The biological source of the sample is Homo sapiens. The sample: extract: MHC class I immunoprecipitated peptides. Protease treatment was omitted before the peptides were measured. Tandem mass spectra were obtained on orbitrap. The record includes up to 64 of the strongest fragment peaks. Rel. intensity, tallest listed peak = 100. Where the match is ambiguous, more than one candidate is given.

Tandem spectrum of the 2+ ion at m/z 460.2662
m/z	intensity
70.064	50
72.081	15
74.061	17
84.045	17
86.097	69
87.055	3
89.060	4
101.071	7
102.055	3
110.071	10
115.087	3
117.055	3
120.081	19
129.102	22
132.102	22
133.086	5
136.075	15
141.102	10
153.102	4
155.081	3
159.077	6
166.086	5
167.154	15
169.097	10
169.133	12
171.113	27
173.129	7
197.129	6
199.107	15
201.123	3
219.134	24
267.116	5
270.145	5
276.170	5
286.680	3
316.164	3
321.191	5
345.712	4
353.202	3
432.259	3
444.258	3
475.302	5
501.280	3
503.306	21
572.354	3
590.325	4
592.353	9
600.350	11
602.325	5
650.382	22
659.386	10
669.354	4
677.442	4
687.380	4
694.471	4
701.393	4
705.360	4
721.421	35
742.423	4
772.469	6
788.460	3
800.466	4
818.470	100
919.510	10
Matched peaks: 70.064 [imm. P]; 72.081 [imm. V]; 74.061 [a(1)]; 86.097 [imm. L/I]; 120.081 [imm. F]; 132.102 [y(1)]; 141.102 [int(PA-CO)]; 169.097 [int(PA)]; 171.113 [a(2)]; 199.107 [b(2)]; 201.123 [y(2)-H2O]; 219.134 [y(2)]; 270.145 [b(3)]; 276.170 [int(FK)]; 316.164 [int(PAF)]; 432.259 [int(FKGV)]; 444.258 [int(PAFK)]; 501.280 [int(PAFKG)]; 600.350 [int(PAFKGV)]; 602.325 [b(6)]; 650.382 [y(6)]; 701.393 [b(7)]; 721.421 [y(7)]; 800.466 [y(8)-H2O]; 818.470 [y(8)]
Likeliest peptide: TPAFKGVSL
Assignment confidence: almost certain
Alternatives: nothing close
Modifications: none
Formula: C43H70N10O12
Calculated mass: 918.5175 Da
Bonds covered: 6 of 8
Protein match: Bridge-like lipid transfer protein family member 1 (BLTP1, Q2LD37)
Position in protein: 2154-2162
Protein's organism: Homo sapiens
Stretches of unproven order: F4-G6